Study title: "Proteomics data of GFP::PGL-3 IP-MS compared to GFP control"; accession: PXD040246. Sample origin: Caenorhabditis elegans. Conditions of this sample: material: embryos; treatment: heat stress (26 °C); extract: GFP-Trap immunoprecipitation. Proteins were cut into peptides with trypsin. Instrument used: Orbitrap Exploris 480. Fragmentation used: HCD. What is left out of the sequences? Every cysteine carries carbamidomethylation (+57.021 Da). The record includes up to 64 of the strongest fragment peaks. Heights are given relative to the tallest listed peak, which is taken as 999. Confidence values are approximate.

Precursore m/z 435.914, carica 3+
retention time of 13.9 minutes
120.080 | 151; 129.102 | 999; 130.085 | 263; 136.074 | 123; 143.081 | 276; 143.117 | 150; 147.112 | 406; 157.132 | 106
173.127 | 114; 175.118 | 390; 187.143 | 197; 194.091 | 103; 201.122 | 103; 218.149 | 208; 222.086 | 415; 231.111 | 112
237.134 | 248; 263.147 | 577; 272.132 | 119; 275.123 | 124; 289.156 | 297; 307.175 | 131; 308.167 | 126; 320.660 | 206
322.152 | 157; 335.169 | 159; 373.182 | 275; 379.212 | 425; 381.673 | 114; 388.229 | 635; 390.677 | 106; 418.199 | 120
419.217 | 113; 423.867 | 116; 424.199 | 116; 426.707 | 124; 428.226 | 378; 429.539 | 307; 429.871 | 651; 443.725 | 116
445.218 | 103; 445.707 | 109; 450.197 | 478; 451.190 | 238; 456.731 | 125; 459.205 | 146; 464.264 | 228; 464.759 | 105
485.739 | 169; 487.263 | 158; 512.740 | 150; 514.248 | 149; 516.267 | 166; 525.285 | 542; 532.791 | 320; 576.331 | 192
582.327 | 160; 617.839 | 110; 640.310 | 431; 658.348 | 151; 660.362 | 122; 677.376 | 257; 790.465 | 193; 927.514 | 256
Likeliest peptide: AAVHHLTSSLAAK - almost certain, 99%
PTMs: none | Elemental formula: C57H96N18O17 | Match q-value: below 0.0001 | Taxon: Caenorhabditis elegans | Observed mass: 1304.720 Da
Interpreted peaks:
129.102,y(1)-H2O
130.085,y(1)-NH3
143.081,b(2)
147.112,y(1)
201.122,y(2)-NH3
218.149,y(2)
308.167,int. AVH
379.212,b(4)
443.725,b(9)-H2O 2+
464.264,y(9) 2+
516.267,b(5)
532.791,y(10) 2+
576.331,y(6)
582.327,y(11) 2+
617.839,y(12) 2+
660.362,y(7)-NH3
677.376,y(7)
790.465,y(8)
927.514,y(9)